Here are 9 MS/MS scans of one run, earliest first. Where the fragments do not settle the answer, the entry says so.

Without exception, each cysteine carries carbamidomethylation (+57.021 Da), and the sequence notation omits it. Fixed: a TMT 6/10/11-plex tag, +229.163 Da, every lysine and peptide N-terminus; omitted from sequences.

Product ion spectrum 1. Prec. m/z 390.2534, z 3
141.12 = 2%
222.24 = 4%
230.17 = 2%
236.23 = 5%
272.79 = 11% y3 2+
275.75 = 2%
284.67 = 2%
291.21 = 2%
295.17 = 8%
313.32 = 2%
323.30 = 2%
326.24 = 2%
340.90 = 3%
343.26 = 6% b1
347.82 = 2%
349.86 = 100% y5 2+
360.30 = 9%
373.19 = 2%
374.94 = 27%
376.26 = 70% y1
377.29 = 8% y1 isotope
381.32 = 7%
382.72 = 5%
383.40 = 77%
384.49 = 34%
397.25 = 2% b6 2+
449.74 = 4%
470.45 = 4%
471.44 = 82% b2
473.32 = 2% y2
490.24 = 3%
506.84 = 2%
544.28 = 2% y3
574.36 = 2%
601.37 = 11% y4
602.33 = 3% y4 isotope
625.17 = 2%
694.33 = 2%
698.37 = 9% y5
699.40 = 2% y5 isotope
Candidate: IQPGAPK
Conf.: confident
Precursor error: +0.2 ppm | Share of listed intensity explained: 58% | Protein match: Serine/threonine-protein kinase PAK 4 (PAK4, O96013) | Protein's organism: Homo sapiens | Neutral mass: 1167.738 Da | Order not shown by the fragments: none

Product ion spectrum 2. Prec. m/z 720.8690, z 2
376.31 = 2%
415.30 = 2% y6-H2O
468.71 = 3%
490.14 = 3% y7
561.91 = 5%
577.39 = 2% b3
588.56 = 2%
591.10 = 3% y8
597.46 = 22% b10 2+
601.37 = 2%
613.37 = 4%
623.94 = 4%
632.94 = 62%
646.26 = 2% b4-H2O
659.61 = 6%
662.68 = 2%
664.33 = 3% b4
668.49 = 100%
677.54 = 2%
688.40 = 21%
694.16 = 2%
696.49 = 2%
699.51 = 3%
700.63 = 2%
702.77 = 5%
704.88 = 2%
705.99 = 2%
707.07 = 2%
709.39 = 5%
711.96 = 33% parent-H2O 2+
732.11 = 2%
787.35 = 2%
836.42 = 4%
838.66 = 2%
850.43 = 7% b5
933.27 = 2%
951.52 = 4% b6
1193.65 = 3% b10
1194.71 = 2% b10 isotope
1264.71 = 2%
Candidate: VFTSWTGGGAAAS
Conf.: confident
Precursor error: -0.9 ppm | Share of listed intensity explained: 26% | Protein match: Protease 1 (P15636) | Protein's organism: Achromobacter lyticus | Neutral mass: 1439.723 Da | Order not shown by the fragments: V1-T3, G7-A10, A11-S13

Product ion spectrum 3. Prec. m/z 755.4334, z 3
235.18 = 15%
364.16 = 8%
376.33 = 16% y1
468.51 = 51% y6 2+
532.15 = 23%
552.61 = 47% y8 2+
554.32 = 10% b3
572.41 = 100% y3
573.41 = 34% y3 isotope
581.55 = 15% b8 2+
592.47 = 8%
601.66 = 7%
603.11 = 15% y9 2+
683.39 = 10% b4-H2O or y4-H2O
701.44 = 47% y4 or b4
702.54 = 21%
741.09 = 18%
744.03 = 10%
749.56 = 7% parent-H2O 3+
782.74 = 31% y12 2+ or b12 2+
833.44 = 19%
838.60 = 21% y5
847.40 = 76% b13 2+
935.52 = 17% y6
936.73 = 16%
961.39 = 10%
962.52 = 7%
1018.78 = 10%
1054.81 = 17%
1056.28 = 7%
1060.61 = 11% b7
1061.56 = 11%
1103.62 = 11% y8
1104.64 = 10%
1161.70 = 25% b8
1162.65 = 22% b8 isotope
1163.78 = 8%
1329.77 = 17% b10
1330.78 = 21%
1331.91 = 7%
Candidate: PVQFPYVTPAPHEPVK
Conf.: confident
Precursor error: +0.6 ppm | Share of listed intensity explained: 70% | Protein match: E3 ubiquitin-protein ligase MGRN1 (MGRN1, O60291) | Protein's organism: Homo sapiens | Neutral mass: 2263.278 Da | Order not shown by the fragments: P1-Q3, F4-V7, P9-A10, H12-E13, P14-V15

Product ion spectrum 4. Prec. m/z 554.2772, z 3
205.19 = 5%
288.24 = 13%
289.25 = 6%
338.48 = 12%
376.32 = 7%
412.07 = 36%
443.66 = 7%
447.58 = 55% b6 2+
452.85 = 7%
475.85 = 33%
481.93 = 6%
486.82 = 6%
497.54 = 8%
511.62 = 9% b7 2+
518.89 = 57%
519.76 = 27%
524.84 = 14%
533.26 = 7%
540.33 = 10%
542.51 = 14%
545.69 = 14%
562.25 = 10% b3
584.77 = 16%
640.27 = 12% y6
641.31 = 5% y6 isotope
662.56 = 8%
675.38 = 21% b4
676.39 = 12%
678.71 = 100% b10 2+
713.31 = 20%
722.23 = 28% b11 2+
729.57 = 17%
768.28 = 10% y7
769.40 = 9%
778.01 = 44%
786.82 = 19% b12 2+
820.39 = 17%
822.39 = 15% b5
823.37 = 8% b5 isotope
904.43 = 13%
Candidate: FNALFAQGNYSEA
Conf.: fairly confident
Precursor error: +0.1 ppm | Share of listed intensity explained: 39% | Protein match: Clathrin heavy chain 1 (CLTC, Q00610) | Protein's organism: Homo sapiens | Neutral mass: 1659.810 Da | Order not shown by the fragments: F1-A3, G8-Y10

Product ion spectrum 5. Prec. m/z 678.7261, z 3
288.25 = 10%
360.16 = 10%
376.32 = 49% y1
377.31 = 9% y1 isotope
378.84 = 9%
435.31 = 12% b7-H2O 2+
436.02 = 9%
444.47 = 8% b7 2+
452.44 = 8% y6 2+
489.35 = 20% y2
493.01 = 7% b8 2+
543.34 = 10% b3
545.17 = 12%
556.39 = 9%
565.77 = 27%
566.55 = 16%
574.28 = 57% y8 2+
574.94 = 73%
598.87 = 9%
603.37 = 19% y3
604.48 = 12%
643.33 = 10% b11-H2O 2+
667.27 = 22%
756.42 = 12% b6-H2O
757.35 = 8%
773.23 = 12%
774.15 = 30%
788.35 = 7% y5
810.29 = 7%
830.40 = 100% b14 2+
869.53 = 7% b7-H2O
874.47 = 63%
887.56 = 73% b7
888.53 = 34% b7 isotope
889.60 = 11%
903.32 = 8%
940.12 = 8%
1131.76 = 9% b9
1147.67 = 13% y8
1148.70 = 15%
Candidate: TLVSGSLPFDGQNLK
Conf.: confident
Precursor error: +0.1 ppm | Share of listed intensity explained: 55% | Neutral mass: 2033.156 Da | Order not shown by the fragments: T1-V3, S4-L7, G11-Q12

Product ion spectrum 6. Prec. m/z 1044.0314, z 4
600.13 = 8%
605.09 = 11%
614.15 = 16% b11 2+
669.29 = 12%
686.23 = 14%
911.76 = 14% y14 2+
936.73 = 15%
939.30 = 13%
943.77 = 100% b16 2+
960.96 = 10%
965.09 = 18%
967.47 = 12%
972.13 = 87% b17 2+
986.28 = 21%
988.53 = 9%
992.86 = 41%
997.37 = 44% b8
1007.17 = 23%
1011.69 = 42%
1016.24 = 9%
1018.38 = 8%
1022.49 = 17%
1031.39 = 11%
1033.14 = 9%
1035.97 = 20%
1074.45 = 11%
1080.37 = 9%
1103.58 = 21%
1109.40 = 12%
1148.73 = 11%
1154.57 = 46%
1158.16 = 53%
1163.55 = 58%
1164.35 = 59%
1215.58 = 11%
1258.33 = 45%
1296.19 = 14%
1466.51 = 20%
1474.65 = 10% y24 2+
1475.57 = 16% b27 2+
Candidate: AAHSEGNTTAGLDM(ox)REGTIGDMAILGITESFQVKR, carrying a sodium ion in place of a proton (+21.982 Da) at an undetermined site
Conf.: doubtful
Neutral mass: 4172.096 Da

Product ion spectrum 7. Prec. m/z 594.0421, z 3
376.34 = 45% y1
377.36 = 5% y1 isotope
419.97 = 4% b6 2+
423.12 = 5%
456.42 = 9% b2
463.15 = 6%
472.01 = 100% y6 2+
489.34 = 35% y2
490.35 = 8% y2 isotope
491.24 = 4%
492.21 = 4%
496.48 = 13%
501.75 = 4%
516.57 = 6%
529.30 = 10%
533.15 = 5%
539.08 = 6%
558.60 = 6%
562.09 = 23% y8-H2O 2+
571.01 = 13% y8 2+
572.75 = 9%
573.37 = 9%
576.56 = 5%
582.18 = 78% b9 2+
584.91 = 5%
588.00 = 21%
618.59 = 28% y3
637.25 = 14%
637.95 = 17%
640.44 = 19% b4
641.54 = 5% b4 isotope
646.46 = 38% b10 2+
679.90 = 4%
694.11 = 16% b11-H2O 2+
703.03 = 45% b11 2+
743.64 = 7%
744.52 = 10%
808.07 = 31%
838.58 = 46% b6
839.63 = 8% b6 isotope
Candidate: LLPSPTPNLEIK
Conf.: fairly confident
Precursor error: +7.5 ppm | Share of listed intensity explained: 72% | Protein match: Retinal dehydrogenase 2 (ALDH1A2, O94788) | Protein's organism: Homo sapiens | Neutral mass: 1779.104 Da | Order not shown by the fragments: L1-L2, P3-S4, P5-T6, P7-L9

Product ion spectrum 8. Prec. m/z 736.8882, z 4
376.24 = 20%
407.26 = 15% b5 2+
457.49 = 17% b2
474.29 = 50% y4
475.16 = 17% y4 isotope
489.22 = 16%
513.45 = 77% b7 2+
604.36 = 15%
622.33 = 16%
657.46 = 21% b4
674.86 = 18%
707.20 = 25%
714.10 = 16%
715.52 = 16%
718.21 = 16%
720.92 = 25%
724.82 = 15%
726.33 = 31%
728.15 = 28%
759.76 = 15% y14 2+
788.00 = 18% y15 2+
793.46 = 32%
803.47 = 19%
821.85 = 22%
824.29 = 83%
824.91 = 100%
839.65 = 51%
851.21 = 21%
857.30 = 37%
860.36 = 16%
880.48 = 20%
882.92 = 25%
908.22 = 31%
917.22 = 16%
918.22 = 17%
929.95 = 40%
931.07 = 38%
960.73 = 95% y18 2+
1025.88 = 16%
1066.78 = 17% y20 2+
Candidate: VQAERPDTMLGVVCGALHVADVSLR and a sodium ion in place of a proton (+21.982 Da), position not fixed by the fragments
Conf.: tentative
Neutral mass: 2943.524 Da

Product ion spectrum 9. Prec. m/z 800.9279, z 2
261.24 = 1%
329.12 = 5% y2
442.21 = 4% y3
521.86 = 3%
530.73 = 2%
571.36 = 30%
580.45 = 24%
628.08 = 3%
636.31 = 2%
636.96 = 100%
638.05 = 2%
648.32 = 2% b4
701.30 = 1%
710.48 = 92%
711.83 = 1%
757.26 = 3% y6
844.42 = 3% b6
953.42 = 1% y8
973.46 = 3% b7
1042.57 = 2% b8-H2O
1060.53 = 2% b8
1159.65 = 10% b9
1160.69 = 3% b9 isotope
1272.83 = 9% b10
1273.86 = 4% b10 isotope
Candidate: MLSSPVESVLFY
Conf.: fairly confident
Precursor error: -0.5 ppm | Share of listed intensity explained: 16% | Protein match: Junction plakoglobin (JUP, P14923) | Protein's organism: Homo sapiens | Neutral mass: 1599.841 Da | Order not shown by the fragments: M1-S4, P5-V6, F11-Y12

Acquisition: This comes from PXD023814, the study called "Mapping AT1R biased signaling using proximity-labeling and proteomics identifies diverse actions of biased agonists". The origin of the sample is Homo sapiens. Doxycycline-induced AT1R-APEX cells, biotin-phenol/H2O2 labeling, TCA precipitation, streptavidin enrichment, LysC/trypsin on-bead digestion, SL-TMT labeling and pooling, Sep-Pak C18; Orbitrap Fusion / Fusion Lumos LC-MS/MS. Conditions of this sample: material: cells (streptavidin-enriched proximity-labeled proteins); genotype: doxycycline-inducible AT1R-APEX overexpression; extract: biotin-streptavidin enrichment; method: TMT multiplexed labeling, Orbitrap. Cleavage enzyme: trypsin. Fragmentation by CID. Expect fragment mass errors of up to 0.5 m/z.